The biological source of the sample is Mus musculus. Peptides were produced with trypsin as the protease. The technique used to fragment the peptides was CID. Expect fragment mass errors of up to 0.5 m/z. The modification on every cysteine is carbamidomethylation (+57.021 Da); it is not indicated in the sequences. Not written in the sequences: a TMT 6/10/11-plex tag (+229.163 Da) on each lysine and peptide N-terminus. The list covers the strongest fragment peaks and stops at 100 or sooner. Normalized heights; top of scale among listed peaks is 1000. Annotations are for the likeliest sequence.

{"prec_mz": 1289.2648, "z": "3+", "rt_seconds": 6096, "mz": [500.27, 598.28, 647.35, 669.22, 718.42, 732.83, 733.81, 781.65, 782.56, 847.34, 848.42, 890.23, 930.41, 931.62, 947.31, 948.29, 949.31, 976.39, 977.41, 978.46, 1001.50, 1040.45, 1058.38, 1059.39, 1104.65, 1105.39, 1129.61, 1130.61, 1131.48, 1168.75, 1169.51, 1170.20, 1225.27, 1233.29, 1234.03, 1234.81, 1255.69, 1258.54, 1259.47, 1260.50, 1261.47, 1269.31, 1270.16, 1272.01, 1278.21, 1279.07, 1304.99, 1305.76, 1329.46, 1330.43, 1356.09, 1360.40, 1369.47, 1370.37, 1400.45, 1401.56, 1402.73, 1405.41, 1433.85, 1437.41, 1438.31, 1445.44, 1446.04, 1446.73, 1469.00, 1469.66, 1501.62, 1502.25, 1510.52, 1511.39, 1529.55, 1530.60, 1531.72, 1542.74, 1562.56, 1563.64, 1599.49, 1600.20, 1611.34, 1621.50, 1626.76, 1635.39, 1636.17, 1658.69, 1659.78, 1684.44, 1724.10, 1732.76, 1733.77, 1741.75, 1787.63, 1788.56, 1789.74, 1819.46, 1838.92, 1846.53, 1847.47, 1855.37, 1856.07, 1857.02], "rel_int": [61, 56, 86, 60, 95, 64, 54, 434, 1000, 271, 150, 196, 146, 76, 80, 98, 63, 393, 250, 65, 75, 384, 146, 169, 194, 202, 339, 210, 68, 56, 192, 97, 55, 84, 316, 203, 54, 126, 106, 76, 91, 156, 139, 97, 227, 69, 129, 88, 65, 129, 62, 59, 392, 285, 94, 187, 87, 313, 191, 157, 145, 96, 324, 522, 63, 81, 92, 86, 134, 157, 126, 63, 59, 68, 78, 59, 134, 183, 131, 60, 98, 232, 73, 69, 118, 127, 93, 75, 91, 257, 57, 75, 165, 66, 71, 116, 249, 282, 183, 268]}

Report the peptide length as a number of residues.
The peptide has 34 residues.

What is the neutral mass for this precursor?
First m/z − 1.00728, then × 3: 3864.773 Da.

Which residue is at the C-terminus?
Arginine, i.e. R.

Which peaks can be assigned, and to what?
* 598.28 = y5
* 669.22 = y6 +A
* 930.41 = y8 +FN
* 1001.50 = y9 +A
* 1058.38 = y10 +G
* 1129.61 = y11 +A
* 1258.54 = y12 +E
* 1329.46 = y13 +A
* 1400.45 = y14 +A
* 1529.55 = y15 +E
* 1658.69 = y16 +E
* 1787.63 = y17 +E
* 1446.04 = y27²⁺
* 1510.52 = y28²⁺ +E
* 500.27 = b3 +GVN
* 647.35 = b4 +F
* 718.42 = b5 +A
* 847.34 = b6 +E
* 976.39 = b7 +E
* 1562.56 = b12
* 781.65 = b12²⁺
* 1104.65 = b18²⁺
* 1234.03 = b20²⁺ +EE
* 1269.31 = b21²⁺ +A
* 1304.99 = b22²⁺ +A
* 1369.47 = b23²⁺ +E
* 1599.49 = b28²⁺
* 1732.76 = b31²⁺ +APV
* 1846.53 = b33²⁺ +IN
* 1040.45 = y10-H2O or b17²⁺
* 848.42 = b6+i
* 977.41 = b7+i
* 1130.61 = y11+i
* 1259.47 = y12+i
* 1530.60 = y15+i
* 1563.64 = b12+i
* 1788.56 = y17+i

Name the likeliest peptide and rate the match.
GVNFAEEPMRSDSENGEEEEAAEAGAFNAPVINR
Confidence: firm

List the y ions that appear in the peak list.
y5, y6, y8, y9, y10, y11, y12, y13, y14, y15, y16, y17, y27 and y28.

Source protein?
cAMP-dependent protein kinase type II-beta regulatory subunit (Prkar2b, P31324), residues 73 to 106.